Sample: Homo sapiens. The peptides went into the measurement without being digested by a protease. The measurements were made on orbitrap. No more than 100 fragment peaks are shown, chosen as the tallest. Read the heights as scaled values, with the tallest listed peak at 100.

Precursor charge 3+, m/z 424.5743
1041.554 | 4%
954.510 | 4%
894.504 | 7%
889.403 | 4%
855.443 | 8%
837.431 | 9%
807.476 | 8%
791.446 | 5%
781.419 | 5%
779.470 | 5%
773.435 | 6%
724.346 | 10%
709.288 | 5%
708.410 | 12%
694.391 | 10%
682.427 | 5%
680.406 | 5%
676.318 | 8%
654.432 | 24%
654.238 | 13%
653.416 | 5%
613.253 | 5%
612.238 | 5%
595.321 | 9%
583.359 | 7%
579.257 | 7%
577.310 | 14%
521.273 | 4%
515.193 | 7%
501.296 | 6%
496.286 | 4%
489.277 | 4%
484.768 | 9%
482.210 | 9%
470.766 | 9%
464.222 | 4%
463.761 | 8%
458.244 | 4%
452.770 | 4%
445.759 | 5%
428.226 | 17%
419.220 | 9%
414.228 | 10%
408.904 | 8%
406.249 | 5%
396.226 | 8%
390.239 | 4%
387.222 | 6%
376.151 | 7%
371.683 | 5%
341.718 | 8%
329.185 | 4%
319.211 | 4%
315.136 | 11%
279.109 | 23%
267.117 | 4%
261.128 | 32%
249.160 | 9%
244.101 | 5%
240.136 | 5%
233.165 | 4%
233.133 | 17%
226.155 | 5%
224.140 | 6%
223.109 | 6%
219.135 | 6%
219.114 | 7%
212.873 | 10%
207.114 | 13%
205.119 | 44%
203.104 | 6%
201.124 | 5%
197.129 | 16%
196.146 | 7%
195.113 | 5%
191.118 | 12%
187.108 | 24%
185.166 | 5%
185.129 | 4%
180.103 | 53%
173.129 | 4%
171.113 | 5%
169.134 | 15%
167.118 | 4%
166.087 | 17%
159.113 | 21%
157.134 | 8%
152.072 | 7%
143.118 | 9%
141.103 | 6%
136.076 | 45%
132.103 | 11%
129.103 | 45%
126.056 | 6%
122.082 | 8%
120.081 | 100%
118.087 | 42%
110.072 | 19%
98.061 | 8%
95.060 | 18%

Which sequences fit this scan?
IM(+15.99)LSEKHLVSV, 0.99

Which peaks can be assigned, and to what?
immonium H	110.07
y1+	118.09
y2-H2O+	187.11
b2-CH4SO+	197.13
y2+	205.12
a2+	233.13
b2+	261.13
y6++	341.72
b7-H2O++	419.22
b7++	428.23
b8++	484.77
y6+	682.43
b7-CH4SO+	791.45
b7-H2O+	837.43
b7+	855.44

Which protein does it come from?
BTB/POZ domain-containing protein KCTD3 (KCTD3, Q9Y597), residues 427 to 437.

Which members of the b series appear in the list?
b2, b7 and b8.

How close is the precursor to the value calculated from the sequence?
The calculated value is m/z 424.5724, and the resulting error is +4.4 ppm.